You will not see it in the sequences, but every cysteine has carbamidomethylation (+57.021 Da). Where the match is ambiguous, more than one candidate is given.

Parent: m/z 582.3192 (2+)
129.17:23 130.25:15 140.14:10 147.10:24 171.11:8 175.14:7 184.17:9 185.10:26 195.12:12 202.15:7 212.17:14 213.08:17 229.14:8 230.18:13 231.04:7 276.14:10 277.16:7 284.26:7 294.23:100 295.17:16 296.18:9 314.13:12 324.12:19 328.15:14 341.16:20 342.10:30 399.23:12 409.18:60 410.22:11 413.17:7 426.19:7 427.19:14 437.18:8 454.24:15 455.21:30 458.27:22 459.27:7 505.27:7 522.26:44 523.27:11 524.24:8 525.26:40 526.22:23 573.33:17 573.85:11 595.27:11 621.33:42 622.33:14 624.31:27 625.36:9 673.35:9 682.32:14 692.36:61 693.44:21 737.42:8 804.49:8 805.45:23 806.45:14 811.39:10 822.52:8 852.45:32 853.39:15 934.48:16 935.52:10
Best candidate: QTELAVIDFK
Chance of being right: 99%
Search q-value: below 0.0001; Protein match: Lysozyme (Tery_4180, Q10X39); Species: Trichodesmium erythraeum; Residues whose order the peaks leave open: Q1-T2
Peak labels: 294.23 y2+ | 692.36 y6+ | 409.18 y3+ | 522.26 y4+ | 621.33 y5+ | 525.26 b5-H2O+ | 852.45 b8-H2O+ | 342.10 b3-NH3+ | 455.21 b4-NH3+ | 624.31 b6-H2O+ | 147.10 y1+ | 129.17 y1-H2O+ | 805.45 y7+ | 693.44 y6+ isotope | 341.16 b3-H2O+ | 213.08 b2-NH3+ | 573.33 prec-H2O++ | 934.48 y8+ | 454.24 b4-H2O+ | 622.33 y5+ isotope | 806.45 y7+ isotope | 212.17 b2-H2O+ | 230.18 b2+ | 523.27 y4+ isotope | 410.22 y3+ isotope | 276.14 y2-H2O+ | 935.52 y8+ isotope | 625.36 b6-H2O+ isotope | 737.42 b7-H2O+ | 202.15 a2+ | 505.27 y4-NH3+

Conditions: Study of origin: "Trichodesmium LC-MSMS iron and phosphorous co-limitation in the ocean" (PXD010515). Origin (species): Trichodesmium erythraeum IMS101. enzyme=trypsin. The experiment used Orbitrap Fusion as its mass spectrometer. Low-resolution MS/MS; allow 0.5 m/z on fragment masses.